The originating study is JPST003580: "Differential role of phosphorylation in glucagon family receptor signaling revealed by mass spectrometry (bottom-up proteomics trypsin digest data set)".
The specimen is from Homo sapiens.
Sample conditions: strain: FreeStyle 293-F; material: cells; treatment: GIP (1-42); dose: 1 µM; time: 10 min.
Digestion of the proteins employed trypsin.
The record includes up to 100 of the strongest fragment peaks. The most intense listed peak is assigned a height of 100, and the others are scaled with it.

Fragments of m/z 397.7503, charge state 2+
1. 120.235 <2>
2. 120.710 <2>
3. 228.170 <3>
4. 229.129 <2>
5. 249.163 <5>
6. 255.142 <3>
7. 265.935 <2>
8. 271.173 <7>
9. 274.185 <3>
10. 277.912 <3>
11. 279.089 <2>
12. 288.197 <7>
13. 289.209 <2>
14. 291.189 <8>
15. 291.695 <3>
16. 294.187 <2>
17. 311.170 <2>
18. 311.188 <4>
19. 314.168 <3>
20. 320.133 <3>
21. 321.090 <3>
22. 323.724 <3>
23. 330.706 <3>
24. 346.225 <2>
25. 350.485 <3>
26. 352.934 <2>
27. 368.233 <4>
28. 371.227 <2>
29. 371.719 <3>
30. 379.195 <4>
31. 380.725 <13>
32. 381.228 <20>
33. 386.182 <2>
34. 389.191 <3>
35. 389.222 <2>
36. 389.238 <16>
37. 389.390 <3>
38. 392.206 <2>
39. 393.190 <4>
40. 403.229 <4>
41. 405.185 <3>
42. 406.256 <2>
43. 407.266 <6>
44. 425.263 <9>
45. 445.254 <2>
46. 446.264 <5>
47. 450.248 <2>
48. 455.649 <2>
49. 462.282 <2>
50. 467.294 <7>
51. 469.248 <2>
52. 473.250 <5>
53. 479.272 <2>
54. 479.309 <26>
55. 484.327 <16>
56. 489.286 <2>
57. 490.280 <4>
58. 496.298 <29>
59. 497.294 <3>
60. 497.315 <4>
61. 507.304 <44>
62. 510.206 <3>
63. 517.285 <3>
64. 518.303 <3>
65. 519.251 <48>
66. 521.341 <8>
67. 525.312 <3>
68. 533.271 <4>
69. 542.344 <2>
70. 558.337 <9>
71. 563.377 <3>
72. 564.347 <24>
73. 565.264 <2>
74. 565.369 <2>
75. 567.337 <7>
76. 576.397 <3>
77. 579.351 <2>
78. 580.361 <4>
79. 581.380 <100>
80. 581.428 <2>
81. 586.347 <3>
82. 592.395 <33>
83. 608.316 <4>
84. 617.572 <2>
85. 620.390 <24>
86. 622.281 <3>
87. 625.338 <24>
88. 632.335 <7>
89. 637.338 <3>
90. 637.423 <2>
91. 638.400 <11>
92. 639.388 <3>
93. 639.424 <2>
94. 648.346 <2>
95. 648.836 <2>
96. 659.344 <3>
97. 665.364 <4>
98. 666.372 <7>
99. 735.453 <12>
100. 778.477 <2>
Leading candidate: GRPIPVR
Probability: 0.70
Competing matches: another sequence or form (0.30)
Measured neutral mass: 793.486 Da
Identified fragments: 274.185: y2, 291.189: y5++, 311.188: b3, 389.238: prec-NH3++, 406.256: b4-H2O, 407.266: int. PIPV, 467.294: y4-NH3, 484.327: y4, 564.347: y5-NH3, 581.380: y5, 592.395: a6, 620.390: b6